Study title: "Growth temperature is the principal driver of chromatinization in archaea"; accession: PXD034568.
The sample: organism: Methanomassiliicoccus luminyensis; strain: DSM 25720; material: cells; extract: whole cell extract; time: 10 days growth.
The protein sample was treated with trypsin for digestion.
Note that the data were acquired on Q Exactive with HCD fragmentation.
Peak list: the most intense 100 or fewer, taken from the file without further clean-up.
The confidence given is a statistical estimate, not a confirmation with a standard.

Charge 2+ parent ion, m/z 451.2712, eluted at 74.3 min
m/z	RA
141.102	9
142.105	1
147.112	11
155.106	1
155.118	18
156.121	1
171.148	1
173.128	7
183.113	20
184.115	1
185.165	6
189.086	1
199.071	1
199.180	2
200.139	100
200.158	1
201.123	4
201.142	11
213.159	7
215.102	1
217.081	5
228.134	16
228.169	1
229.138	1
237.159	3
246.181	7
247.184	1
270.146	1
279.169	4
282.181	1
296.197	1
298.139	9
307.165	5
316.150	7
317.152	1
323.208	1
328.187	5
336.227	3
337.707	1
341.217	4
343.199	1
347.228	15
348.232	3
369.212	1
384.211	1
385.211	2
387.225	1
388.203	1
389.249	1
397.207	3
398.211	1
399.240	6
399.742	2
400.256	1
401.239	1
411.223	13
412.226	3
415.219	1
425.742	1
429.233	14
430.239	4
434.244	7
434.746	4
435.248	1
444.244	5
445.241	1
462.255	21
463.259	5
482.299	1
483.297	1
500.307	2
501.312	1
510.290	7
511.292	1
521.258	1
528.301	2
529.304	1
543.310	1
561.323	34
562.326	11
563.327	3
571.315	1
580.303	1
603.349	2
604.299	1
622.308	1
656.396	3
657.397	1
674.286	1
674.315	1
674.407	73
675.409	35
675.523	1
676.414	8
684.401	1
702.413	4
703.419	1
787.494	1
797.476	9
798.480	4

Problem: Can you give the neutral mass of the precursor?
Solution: The value is 900.528 Da, the product of (m/z − 1.00728) and 2.

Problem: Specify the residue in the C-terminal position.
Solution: Lysine (K).

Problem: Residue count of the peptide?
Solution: A total of 8 residues.

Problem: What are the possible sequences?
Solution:
1. NILVDTVK [confident, 99%]

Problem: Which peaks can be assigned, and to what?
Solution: a2 200.139, y6 674.407, y6 13C 675.409, y5 561.323, y4 462.255, TV-H2O internal 183.113, b2 228.134, y3 347.228, LVDT internal 429.233, y1 147.112, a2 13C 201.142, y5 13C 562.326, VDT-H2O internal 298.139, y6 13C2 676.414, VDT internal 316.150, LV internal 213.159, TV-CO internal 173.128, y2 246.181, LV-CO internal 185.165, y4-H2O 444.244, y4 13C 463.259, LVD internal 328.187, DT internal 217.081, LVDT internal 13C 430.239, b3 341.217, TV internal 201.123, y3 13C 348.232, y6-H2O 656.396, y5 13C2 563.327, y6-H2O 13C 657.397, TV-H2O internal 13C 184.115, y5-H2O 543.310, VD internal 215.102, y7 787.494, b2 13C 229.138, y2 13C 247.184, DT-H2O internal 199.071, VDTV internal 415.219, VDT internal 13C 317.152, y6^2 337.707, y2-H2O 228.169, b3-H2O 323.208, DT-CO internal 189.086